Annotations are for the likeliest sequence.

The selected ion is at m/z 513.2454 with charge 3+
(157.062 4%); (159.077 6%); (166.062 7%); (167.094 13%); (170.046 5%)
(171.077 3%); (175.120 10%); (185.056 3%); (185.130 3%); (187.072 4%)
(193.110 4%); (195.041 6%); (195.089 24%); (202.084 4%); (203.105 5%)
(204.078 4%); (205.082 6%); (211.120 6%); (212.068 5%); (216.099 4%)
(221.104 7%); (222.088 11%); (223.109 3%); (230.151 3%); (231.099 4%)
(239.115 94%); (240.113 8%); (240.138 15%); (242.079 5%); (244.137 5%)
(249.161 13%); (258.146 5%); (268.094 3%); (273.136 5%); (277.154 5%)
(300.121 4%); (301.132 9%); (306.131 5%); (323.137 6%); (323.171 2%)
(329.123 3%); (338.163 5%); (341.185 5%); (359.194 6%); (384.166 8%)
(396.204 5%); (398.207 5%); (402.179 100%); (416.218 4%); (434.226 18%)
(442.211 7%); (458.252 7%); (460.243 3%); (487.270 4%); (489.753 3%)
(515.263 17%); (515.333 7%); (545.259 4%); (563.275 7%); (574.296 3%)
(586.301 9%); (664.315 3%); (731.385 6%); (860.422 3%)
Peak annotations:
205.082: y2
306.131: y3
434.226: y4
563.275: y5
664.315: y6
239.115: b2
402.179: b3
515.263: b4
586.301: b5
187.072: y2-H2O
416.218: y4-H2O
545.259: y5-H2O
273.136: y5-H2O 2+
221.104: b2-H2O
384.166: b3-H2O
211.120: a2
487.270: a4
159.077: int(AS)
185.130: int(IA)
202.084: int(SN)
203.105: int(TE-CO)
216.099: int(NT)
230.151: int(KT)
231.099: int(TE)
249.161: int(YI-CO)
258.146: int(EK)
277.154: int(YI)
301.132: int(HY)
341.185: int(TEK-H2O)
359.194: int(TEK)
460.243: int(TEKT)
Candidate peptides:
#1 THYIASSNTEKTGE (0.99)
Formula: C64H100N18O26
Theoretical neutral mass: 1536.7056 Da
Precursor error: +5.7 ppm
Observed mass: 1536.714 Da
Cleavage: one end was not made by the enzyme
Order not fixed by the main ion series: T1-H2, S6-N8, G13-E14

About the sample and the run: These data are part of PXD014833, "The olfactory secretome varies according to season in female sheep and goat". Species listed for the study: Capra hircus and Ovis aries. The digestion used trypsin. Instrument for these spectra: Q Exactive.